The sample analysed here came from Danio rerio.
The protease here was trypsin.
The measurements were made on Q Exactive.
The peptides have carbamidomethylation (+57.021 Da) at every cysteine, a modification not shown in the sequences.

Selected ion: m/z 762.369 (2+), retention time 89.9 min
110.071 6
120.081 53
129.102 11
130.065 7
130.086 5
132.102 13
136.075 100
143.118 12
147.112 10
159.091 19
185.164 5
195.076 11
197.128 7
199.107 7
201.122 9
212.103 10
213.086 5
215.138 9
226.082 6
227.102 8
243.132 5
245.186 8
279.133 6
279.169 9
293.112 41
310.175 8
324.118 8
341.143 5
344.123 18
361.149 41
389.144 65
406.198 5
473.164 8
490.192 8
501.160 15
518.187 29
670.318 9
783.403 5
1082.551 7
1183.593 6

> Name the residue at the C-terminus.
Lysine [K].

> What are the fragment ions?
129.10: y1-H2O, 130.09: y1-NH3, 136.08: immonium Y, 147.11: y1, 159.09: immonium W, 195.08: b2-NH3, 212.10: b2, 310.18: y2, 324.12: b3-NH3, 341.14: b3, 361.15: int SSW, 670.32: y5, 783.40: y6, 1082.55: y9, 1183.59: y10

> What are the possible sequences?
NPETGELISSWYK (firm, 99%)

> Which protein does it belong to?
Dipeptidyl peptidase 3 (dpp3, Q6DI20), residues 478 to 490.